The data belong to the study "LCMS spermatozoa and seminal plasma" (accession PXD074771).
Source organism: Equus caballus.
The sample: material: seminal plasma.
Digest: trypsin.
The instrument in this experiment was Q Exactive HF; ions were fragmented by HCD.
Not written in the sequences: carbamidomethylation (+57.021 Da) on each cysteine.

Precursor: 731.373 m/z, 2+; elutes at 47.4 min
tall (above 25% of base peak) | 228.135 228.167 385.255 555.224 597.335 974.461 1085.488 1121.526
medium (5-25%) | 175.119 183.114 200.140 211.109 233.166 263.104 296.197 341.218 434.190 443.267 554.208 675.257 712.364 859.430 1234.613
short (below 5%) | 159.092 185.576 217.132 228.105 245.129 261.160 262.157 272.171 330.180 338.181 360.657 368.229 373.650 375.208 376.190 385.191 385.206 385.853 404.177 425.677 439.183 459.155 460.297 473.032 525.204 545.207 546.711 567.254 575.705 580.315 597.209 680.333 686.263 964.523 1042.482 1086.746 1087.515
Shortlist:
1) LNIFDFDPDPLR, almost certain, 99%
Modified residues: none | Monoisotopic mass: 1460.7300 Da | Share of listed intensity explained: 62% | Cleavages seen: 8 of 11 | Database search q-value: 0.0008 | Protein: Solute carrier family 5 member 12 (SLC5A12, F7AKS1) | Protein positions: 223-234 | Organism: Equus caballus | Measured neutral mass: 1460.731 Da | Order not shown by the fragments: L1-N2, P8-D9, P10-L11
Peak identities:
* 175.12 = y1+
* 385.26 = y3+
* 597.34 = y5+
* 712.36 = y6+
* 859.43 = y7+
* 974.46 = y8+
* 1121.53 = y9+
* 1234.61 = y10+
* 228.14 = b2+
* 341.22 = b3+
* 368.23 = y3-NH3+
* 580.32 = y5-NH3+
* 211.11 = b2-NH3+
* 200.14 = a2+
* 233.17 = internal IF-CO
* 261.16 = internal IF
* 263.10 = internal FD
* 376.19 = internal IFD